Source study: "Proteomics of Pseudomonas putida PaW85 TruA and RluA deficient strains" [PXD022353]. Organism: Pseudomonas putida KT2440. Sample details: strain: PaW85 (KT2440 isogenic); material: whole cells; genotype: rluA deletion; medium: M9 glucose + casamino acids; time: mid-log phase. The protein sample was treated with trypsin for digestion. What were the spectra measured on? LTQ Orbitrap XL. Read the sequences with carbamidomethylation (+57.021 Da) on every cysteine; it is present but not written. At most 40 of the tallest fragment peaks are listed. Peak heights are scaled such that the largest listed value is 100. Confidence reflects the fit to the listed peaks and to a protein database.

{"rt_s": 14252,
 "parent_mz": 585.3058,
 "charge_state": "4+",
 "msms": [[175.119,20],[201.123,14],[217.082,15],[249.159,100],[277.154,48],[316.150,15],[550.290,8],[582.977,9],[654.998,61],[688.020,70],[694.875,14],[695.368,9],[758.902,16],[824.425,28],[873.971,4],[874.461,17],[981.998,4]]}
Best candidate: YLVSEVMQSMEQRLEALRR (90%)
Chemical formula: C99H168N30O31S2
Precursor mass error: +0.3 ppm
Share of listed intensity explained: 89%
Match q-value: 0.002
Protein: Probable malate:quinone oxidoreductase 1 (mqo1, Q88PU7)
Location: 359-377
Organism: Pseudomonas putida
Peak assignments: 175.119 y1 | 217.082 int(SE) | 249.159 a2 | 277.154 b2 | 316.150 int(VSE) | 582.977 y14³⁺ | 654.998 y16³⁺ | 688.020 y17³⁺ | 694.875 y11²⁺ | 758.902 y12²⁺ | 824.425 y13²⁺ | 873.971 y14²⁺ | 981.998 y16²⁺